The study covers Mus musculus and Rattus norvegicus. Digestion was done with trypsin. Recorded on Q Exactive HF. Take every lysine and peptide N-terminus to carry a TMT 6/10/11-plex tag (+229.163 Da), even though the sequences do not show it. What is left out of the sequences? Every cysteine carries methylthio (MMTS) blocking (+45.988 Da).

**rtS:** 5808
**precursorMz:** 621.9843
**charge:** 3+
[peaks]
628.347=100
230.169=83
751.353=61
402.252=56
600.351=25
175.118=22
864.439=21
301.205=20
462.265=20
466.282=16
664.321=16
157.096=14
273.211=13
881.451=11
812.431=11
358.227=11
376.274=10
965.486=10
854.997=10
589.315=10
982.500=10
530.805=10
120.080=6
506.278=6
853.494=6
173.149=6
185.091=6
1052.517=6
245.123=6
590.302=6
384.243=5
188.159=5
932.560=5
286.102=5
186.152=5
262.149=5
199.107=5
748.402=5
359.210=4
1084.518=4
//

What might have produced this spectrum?
ATPEPSSTLSSDTVSR
Match confidence: very high
Other contenders: none in contention

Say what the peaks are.
PS-CO internal 157.10, y1 175.12, PS internal 185.09, TP internal 199.11, tag ion 230.17, y2-NH3 245.12, y2 262.15, a1 273.21, b1 301.21, b2-H2O 384.24, b2 402.25, y4 462.27, a4 600.35, b4 628.35, y6 664.32, y7 751.35, b6 812.43, y8 864.44, b7-H2O 881.45, y9 965.49, b8-H2O 982.50, y10 1052.52

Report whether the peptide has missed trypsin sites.
Missed cleavages: none.